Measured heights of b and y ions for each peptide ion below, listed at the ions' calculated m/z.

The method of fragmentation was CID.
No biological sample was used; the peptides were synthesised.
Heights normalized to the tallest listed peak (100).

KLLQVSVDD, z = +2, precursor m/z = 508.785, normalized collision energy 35
* 242.186 4% [b2]
* 249.072 57% [y2]
* 348.140 8% [y3]
* 355.270 17% [b3]
* 384.753 2% [b7²⁺]
* 435.172 68% [y4]
* 442.266 20% [b8²⁺]
* 483.329 32% [b4]
* 534.241 27% [y5]
* 582.397 100% [b5]
* 662.299 17% [y6]
* 669.429 16% [b6]
* 768.498 64% [b7]
* 775.383 7% [y7]
* 883.525 28% [b8]

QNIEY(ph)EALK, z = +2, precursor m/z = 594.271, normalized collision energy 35
* 243.109 9% [b2]
* 260.197 6% [y2]
* 331.234 7% [y3]
* 356.193 7% [b3]
* 416.678 12% [y6²⁺]
* 460.277 23% [y4]
* 473.220 39% [y7²⁺]
* 485.235 2% [b4]
* 530.242 3% [y8²⁺]
* 703.306 84% [y5]
* 832.349 100% [y6]
* 945.433 22% [y7]
* 1041.429 3% [b8]
* 1059.476 2% [y8]

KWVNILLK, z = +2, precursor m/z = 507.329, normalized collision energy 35
* 147.113 3% [y1]
* 260.197 7% [y2]
* 315.182 3% [b2]
* 373.281 4% [y3]
* 377.734 1% [b6²⁺]
* 414.250 4% [b3]
* 434.276 3% [b7²⁺]
* 443.281 12% [y7²⁺]
* 486.365 9% [y4]
* 528.293 1% [b4]
* 600.408 10% [y5]
* 641.377 7% [b5]
* 699.476 40% [y6]
* 754.461 10% [b6]
* 867.545 18% [b7]
* 885.556 100% [y7]